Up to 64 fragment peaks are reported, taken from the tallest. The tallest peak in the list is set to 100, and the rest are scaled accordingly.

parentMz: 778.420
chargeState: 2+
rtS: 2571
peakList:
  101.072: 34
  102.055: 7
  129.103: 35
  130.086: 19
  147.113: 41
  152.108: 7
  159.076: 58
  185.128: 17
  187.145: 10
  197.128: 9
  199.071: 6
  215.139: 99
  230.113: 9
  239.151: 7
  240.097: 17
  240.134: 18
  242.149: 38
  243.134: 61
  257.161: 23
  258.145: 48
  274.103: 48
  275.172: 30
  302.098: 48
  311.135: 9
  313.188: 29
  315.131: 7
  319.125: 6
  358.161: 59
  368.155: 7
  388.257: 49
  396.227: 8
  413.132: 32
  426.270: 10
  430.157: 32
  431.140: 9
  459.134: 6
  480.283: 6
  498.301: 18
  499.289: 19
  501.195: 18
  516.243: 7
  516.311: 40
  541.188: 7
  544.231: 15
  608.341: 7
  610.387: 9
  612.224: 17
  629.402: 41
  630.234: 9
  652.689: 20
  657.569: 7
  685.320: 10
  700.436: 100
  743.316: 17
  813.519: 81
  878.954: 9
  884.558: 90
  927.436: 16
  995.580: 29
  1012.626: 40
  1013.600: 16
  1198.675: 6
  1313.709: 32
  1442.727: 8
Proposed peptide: IEDE[Carbamidomethyl]QALALQLQK
Reliability: probable
Next best: none found
Mods: carbamidomethylation on E4; Calculated monoisotopic mass: 1554.8253 Da; Matched intensity: 81%; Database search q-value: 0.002; Organism: Mus musculus; Residues the ladder does not order: I1-E2
Fragment assignments: y1 at 147.113, y2 at 275.172, y3 at 388.257, y4 at 516.311, y5 at 629.402, y6 at 700.436, y7 at 813.519, y8 at 884.558, y9 at 1012.626, y10 at 1198.675, y11 at 1313.709, b2 at 243.134, b3 at 358.161, b4 at 544.231, b6 at 743.316, b8 at 927.436, y1-H2O at 129.103, y1-NH3 at 130.086, y2-H2O at 257.161, y2-NH3 at 258.145, y4-NH3 at 499.289, y9-NH3 at 995.580, y9-NH3²⁺ at 498.301, a2 at 215.139, internal-AL at 185.128, internal-LQ at 242.149, internal-DE[Carbamidomethyl]-CO at 274.103, internal-DE[Carbamidomethyl] at 302.098, internal-QAL at 313.188, internal-E[Carbamidomethyl]Q at 315.131, internal-EDE[Carbamidomethyl]-H2O at 413.132, internal-LALQ at 426.270, internal-DE[Carbamidomethyl]Q at 430.157, internal-EDE[Carbamidomethyl] at 431.140, internal-DE[Carbamidomethyl]QA at 501.195, imm Q at 101.072, imm E at 102.055

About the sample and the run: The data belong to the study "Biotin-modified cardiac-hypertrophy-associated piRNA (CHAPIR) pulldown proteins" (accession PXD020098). The sample is from Mus musculus. Conditions of this sample: material: cardiomyocytes; treatment: biotinylated CHAPIR piRNA pull-down; time: 48 h after transfection; extract: streptavidin bead pull-down, whole gel lane. Digestion enzyme: trypsin. Mass spectrometer: Q Exactive.